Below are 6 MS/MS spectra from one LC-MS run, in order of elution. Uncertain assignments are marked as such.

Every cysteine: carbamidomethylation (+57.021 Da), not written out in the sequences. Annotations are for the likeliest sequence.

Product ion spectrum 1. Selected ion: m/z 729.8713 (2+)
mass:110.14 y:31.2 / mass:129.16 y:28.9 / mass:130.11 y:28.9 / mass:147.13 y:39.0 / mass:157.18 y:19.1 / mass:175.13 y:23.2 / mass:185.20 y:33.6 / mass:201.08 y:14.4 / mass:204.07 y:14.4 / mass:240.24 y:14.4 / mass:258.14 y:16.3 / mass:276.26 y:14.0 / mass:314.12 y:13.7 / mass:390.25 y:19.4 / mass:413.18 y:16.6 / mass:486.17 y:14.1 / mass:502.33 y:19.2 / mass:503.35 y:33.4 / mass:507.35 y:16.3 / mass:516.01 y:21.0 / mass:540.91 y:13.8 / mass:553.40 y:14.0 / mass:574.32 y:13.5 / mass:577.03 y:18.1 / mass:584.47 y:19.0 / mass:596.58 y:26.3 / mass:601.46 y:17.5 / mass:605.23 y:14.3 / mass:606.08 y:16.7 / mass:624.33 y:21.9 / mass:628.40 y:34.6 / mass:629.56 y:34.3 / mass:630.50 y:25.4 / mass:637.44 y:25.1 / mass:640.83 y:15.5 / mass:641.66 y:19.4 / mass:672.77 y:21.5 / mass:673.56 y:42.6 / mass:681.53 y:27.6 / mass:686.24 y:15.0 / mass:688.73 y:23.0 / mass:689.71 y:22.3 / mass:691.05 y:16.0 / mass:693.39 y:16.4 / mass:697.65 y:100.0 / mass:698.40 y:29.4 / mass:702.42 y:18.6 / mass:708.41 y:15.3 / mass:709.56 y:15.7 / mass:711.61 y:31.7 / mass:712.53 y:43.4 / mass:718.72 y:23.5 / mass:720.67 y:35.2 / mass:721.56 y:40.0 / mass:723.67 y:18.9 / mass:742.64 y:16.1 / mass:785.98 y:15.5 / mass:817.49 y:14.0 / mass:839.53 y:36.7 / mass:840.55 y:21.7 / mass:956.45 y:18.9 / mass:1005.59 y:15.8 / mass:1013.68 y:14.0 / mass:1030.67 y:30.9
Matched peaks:
147.13 y1
276.26 y2
502.33 y4
702.42 y6
839.53 y7
637.44 y11^2+
185.20 b2
314.12 b3
956.45 b9
129.16 y1-H2O
258.14 y2-H2O
601.46 b6-H2O
157.18 a2
720.67 parent-H2O^2+
110.14 imm H
840.55 y7 13C
Leading candidate: IAEM[Oxidation]GTHAELLEK with an M+1 precursor (firm)
Theoretical neutral mass: 1456.7232 Da
Matched intensity: 26%
From protein: ABC transporter ATM1 (TGME49_269000, S8EXU2)

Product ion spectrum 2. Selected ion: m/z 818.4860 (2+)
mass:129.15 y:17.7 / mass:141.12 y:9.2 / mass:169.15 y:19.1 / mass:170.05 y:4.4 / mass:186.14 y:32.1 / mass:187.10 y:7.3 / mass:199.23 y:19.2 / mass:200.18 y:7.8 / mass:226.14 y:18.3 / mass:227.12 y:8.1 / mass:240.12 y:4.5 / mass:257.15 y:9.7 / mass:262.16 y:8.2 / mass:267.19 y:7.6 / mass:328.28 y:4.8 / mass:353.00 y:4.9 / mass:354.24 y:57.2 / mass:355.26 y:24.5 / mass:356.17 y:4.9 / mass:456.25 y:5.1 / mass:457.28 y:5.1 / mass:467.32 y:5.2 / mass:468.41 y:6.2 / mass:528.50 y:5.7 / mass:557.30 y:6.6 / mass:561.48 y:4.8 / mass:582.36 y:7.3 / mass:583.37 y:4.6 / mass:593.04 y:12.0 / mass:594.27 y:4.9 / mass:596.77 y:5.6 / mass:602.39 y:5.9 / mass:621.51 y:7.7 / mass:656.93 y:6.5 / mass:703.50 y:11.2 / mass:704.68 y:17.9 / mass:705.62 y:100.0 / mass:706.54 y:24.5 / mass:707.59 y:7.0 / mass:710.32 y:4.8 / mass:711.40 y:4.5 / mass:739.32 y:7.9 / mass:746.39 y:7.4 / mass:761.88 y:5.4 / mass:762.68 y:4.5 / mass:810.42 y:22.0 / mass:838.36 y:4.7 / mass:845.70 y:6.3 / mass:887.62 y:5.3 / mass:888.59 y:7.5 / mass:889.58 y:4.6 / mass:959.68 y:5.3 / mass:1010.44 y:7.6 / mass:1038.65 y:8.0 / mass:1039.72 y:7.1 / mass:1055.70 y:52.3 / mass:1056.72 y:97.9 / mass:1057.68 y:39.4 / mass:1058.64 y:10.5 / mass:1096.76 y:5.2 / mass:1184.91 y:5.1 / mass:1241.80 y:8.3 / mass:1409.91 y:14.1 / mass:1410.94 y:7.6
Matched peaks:
888.59 y8
959.68 y9
1056.72 y10
1184.91 y11
593.04 y11^2+
1241.80 y12
621.51 y12^2+
656.93 y13^2+
1409.91 y14
705.62 y14^2+
129.15 y1-H2O
328.28 y3-H2O
1038.65 y10-H2O
199.23 a2
810.42 parent-NH3^2+
889.58 y8 13C
1057.68 y10 13C
1410.94 y14 13C
Leading candidate: LLPAGKPAALTQ[Deamidated]QQAK (tentative) / LLPAGKPAALTQQQAK with an M+1 precursor (speculative) / LLPAGKPAALTQQ[Deamidated]QAK (speculative)
A deamidated peptide is hard to tell from a heavier isotope of the unmodified one.

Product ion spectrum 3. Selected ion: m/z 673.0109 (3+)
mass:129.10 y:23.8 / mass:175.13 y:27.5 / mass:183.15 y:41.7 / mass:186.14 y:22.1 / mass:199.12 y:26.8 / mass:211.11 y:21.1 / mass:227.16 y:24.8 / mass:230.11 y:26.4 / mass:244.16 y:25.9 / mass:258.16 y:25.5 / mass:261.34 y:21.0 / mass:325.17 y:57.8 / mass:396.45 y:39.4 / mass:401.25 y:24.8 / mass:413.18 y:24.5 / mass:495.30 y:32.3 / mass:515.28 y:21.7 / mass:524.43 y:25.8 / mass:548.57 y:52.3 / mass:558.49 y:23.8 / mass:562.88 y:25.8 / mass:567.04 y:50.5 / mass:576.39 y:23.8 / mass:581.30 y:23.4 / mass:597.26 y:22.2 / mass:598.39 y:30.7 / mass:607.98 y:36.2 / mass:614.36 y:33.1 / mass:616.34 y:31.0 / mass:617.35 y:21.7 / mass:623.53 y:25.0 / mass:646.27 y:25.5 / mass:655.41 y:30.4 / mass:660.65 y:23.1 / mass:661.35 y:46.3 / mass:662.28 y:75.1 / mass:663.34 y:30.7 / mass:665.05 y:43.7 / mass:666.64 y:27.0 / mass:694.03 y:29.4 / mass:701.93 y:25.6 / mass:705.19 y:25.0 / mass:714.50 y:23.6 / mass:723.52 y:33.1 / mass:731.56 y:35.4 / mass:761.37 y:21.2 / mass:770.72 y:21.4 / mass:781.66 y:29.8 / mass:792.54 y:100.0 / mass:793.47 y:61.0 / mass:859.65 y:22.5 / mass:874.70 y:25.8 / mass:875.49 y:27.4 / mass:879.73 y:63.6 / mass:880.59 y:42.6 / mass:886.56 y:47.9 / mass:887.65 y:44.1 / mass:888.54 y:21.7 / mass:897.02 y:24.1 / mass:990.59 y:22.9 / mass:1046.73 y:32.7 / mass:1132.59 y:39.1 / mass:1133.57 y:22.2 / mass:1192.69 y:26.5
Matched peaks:
261.34 y2
495.30 y4
792.54 y7
1192.69 y11
701.93 y13^2+
401.25 b4
515.28 b5
614.36 b6
661.35 b13^2+
705.19 b14^2+
761.37 b15^2+
244.16 y2-NH3
990.59 y9-NH3
597.26 y11^2+ or b6-NH3
793.47 y7 13C
Leading candidate: GSQQNVPINAQSPSLYANK with an M+1 precursor (firm)
Theoretical neutral mass: 2015.0072 Da
Matched intensity: 24%
From protein: Uncharacterized protein (TGME49_292950, A0A125YMU5)

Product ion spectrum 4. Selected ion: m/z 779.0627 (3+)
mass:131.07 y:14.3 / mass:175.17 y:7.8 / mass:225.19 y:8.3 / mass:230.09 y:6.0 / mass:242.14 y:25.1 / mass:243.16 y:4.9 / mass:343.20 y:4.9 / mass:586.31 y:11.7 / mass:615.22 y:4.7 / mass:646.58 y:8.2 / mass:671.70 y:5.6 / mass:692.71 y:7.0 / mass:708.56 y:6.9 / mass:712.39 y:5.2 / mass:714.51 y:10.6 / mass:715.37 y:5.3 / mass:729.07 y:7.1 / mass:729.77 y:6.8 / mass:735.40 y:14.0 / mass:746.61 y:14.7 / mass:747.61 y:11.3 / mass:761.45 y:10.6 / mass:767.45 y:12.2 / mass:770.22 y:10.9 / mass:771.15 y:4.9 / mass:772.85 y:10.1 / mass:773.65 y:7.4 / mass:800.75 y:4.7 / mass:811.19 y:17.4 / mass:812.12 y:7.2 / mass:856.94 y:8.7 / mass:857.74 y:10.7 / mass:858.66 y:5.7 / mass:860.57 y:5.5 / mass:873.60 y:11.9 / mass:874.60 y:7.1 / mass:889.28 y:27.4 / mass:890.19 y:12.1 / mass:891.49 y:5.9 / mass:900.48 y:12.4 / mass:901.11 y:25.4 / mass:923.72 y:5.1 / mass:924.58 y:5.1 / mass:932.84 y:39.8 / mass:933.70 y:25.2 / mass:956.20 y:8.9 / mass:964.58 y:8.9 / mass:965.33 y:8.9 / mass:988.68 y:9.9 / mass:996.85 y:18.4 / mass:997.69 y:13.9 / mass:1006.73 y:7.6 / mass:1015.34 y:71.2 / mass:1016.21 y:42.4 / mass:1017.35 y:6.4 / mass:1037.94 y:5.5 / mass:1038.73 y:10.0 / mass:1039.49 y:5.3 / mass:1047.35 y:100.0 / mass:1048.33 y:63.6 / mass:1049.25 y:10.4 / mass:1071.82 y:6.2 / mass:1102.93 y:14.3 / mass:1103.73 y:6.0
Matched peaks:
175.17 y1
586.31 y6
873.60 y9
646.58 y12^2+
746.61 y14^2+
811.19 y15^2+
860.57 y16^2+
889.28 y17^2+
932.84 y18^2+
996.85 y19^2+
1047.35 y20^2+
242.14 b2
343.20 b3
615.22 b6
714.51 b7
225.19 b2-NH3
988.68 y10 or b19^2+
772.85 parent-H2O^3+
874.60 y9 13C
Leading candidate: IQTQSGVESIRM[Oxidation]DGTEGVAAIR with an M+1 precursor (firm)
Theoretical neutral mass: 2333.1645 Da
Matched intensity: 38%
From protein: FUSE-binding protein 2 / KH-type splicing regulatory protein (FUBP2, A0A125YI48)

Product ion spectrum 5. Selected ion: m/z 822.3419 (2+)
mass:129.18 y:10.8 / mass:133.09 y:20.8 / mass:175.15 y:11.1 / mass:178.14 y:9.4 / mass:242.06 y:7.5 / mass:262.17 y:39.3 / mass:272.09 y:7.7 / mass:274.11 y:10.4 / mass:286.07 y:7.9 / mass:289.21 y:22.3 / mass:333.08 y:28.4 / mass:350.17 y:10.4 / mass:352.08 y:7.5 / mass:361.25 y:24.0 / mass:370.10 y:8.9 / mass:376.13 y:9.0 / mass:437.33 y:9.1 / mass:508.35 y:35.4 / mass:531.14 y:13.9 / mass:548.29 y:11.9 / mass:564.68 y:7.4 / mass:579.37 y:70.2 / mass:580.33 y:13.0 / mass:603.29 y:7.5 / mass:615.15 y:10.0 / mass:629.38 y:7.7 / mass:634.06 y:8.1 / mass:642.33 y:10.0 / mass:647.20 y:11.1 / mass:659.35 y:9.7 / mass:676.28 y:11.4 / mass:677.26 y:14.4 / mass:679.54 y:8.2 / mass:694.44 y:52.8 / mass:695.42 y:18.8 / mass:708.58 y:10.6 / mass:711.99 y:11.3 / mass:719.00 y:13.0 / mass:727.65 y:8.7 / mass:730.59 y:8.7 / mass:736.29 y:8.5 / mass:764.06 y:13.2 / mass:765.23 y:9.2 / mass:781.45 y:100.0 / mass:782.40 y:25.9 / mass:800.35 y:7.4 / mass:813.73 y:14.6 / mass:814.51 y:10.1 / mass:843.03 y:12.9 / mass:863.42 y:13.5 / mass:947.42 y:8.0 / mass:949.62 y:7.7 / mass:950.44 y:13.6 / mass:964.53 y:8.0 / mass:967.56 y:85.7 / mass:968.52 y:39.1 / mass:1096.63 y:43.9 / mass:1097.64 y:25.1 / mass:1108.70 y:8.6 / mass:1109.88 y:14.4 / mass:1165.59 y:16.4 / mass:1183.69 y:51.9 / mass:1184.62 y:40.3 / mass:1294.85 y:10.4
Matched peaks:
175.15 y1
262.17 y2
361.25 y3
508.35 y4
579.37 y5
694.44 y6
781.45 y7
967.56 y8
1096.63 y9
1183.69 y10
736.29 y12^2+
333.08 b3
548.29 b5
677.26 b6
863.42 b7
950.44 b8
949.62 y8-H2O
1165.59 y10-H2O
531.14 b5-NH3
659.35 b6-H2O
813.73 parent-H2O^2+
580.33 y5 13C
695.42 y6 13C
782.40 y7 13C
968.52 y8 13C
1097.64 y9 13C
1184.62 y10 13C
Leading candidate: GDCQSEWSN[Deamidated]AFVSR (good)
Theoretical neutral mass: 1642.6682 Da
Mass error: +0.6 ppm
Matched intensity: 69%
From protein: Photosensitized INA-labeled protein PHIL1 (PHIL1, A0A125YLV0)

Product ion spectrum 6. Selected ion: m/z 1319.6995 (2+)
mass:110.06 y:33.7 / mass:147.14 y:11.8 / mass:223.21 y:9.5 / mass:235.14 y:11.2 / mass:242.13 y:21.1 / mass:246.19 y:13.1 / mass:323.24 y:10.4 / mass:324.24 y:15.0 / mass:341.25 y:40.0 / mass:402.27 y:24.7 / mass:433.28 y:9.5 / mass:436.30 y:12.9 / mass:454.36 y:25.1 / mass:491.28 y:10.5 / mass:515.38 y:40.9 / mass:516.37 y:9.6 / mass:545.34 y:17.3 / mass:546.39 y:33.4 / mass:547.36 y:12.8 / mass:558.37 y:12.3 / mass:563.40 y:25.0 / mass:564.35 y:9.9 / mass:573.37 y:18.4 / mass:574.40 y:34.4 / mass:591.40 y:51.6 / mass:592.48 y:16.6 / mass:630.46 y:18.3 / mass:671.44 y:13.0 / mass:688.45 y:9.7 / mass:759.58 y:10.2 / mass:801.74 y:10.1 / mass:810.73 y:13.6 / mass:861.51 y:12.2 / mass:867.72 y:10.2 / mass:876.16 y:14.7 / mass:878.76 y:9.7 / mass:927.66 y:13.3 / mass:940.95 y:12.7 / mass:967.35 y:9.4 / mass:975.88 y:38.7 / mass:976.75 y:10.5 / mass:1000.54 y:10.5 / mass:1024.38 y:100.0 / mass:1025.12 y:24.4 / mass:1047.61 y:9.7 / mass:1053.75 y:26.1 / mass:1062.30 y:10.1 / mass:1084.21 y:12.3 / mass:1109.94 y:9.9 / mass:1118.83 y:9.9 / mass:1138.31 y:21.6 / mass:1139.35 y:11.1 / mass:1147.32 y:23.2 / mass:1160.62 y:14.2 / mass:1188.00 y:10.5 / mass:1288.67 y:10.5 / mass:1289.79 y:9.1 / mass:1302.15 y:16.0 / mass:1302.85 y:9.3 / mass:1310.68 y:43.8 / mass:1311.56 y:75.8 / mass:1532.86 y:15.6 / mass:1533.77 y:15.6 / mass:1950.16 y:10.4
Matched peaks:
147.14 y1
246.19 y2
402.27 y4
515.38 y5
630.46 y6
759.58 y7
1000.54 y9
878.76 y16^2+
975.88 y18^2+
1024.38 y19^2+
242.13 b2
341.25 b3
454.36 b4
591.40 b5
688.45 b6
876.16 b16^2+
1062.30 b19^2+
1118.83 b20^2+
1147.32 b21^2+
323.24 b3-H2O
324.24 b3-NH3
436.30 b4-H2O
573.37 b5-H2O
574.40 b5-NH3
671.44 b6-NH3
563.40 a5
1310.68 parent-H2O^2+
110.06 imm H
516.37 y5 13C
592.48 b5 13C
Leading candidate: QLVLHPPPHESSESVLQEDLGVVK with an M+1 precursor (firm)
Theoretical neutral mass: 2636.3810 Da
Matched intensity: 58%
From protein: Transmembrane protein (TGME49_311230, A0A125YPQ0)

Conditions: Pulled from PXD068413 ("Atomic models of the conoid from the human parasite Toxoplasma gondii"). Sample from Toxoplasma gondii. The peptides result from digestion with trypsin. Spectrometer: Orbitrap Eclipse. Fragment tolerance: 0.5 m/z.